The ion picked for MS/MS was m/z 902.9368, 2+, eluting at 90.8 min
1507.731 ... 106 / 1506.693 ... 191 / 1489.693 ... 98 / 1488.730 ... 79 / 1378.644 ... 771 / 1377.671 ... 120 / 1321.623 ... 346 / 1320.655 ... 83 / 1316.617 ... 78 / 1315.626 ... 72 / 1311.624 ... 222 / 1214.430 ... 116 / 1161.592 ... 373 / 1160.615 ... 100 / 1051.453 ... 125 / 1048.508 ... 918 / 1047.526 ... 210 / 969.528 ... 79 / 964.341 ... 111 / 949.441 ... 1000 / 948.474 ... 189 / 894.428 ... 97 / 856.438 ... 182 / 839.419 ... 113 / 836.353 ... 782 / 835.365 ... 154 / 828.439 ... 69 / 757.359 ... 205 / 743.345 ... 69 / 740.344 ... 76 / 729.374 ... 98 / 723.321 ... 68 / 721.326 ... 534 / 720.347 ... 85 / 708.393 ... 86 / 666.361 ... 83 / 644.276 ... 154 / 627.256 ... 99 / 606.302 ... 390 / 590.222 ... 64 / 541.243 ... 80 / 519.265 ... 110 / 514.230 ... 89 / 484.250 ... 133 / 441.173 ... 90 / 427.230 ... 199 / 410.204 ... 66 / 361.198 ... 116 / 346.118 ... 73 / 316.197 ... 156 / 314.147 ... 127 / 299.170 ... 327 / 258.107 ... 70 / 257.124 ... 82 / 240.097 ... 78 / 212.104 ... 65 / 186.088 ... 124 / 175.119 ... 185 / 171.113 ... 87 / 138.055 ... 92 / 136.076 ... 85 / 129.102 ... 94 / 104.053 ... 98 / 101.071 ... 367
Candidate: IGQQGC[Carbamidomethyl]IVIDN[Deamidated]SSAWR
Confidence in the match: 0.99
Precursor error: +0.9 ppm
Cleavages seen: 13 of 15
Assignments:
- 175.119: y1
- 361.198: y2
- 519.265: y4
- 606.302: y5
- 721.326: y6
- 836.353: y7
- 949.441: y8
- 1048.508: y9
- 1161.592: y10
- 1321.623: y11
- 1378.644: y12
- 1506.693: y13
- 171.113: b2
- 299.170: b3
- 427.230: b4
- 484.250: b5
- 644.276: b6
- 757.359: b7
- 856.438: b8
- 969.528: b9
- 1489.693: y13-NH3
- 410.204: b4-NH3
- 627.256: b6-NH3
- 740.344: b7-NH3
- 839.419: b8-NH3
- 729.374: a7
- 828.439: a8
- 894.428: prec-NH3 2+
- 186.088: int GQ
- 257.124: int QQ
- 314.147: int GQQ
- 346.118: int QGC[Carbamidomethyl]
- 101.071: imm(Q)

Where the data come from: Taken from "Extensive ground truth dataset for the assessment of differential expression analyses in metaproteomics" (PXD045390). The sample was digested using trypsin. Instrument and fragmentation method: Orbitrap Exploris 480, HCD.